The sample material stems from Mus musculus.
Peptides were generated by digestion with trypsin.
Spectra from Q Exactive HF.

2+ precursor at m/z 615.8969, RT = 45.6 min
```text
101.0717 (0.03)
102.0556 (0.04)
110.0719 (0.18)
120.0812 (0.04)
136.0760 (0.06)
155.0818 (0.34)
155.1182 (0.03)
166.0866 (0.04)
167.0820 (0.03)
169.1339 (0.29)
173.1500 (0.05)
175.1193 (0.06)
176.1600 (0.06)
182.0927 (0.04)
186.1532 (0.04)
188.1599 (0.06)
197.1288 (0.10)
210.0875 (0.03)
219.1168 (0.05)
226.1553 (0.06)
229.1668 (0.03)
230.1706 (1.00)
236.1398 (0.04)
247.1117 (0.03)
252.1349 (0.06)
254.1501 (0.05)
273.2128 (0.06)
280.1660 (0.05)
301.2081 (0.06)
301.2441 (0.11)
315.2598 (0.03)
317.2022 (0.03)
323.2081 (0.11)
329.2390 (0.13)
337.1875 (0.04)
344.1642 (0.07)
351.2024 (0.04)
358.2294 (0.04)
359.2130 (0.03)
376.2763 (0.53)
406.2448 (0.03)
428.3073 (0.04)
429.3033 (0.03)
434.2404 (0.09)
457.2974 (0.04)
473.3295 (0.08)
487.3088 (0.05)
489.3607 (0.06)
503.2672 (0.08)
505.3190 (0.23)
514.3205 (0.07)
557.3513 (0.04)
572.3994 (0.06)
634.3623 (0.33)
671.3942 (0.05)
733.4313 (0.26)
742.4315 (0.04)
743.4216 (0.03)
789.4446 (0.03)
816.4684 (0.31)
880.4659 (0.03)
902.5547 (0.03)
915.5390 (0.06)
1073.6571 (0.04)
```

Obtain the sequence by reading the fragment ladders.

The precursor at m/z 615.8969, charge 2+, has a neutral mass of 1229.779 Da.

The y ladder begins at 19.018 (water plus a proton) and is read from the C-terminus:
y1 376.2763: +357.2585 = K(+229.16)
y2 489.3607: +113.0844 = L/I
y ion 902.5547: +413.1940 = residues not identified by this step
Delta (MH+ - last y): 328.23 = V with the terminal +229.16

b series, N-terminal end first, starting from the mass of a proton (1.007):
b1 329.2390: +328.2317 = V with the terminal +229.16
b2 428.3073: +99.0683 = V
b3 557.3513: +129.0440 = E
b4 671.3942: +114.0429 = N
b5 742.4315: +71.0373 = A
Last b ion to whole peptide (MH+, less water): 470.34 = perhaps K(+229.16) + L/I (order unknown)

Match: (tmt)-VVENALK(tmt), calculated mass 1229.775 Da. The steps do not tell L from I, so the letters chosen there are not shown by the ladders.

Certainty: 0.99
Fragment annotation: 376.2763 = y1, 489.3607 = y2, 902.5547 = y6, 329.2390 = b1, 428.3073 = b2, 557.3513 = b3, 671.3942 = b4, 742.4315 = b5, 301.2441 = a1, 102.0556 = immonium E, 230.1706 = cleaved tag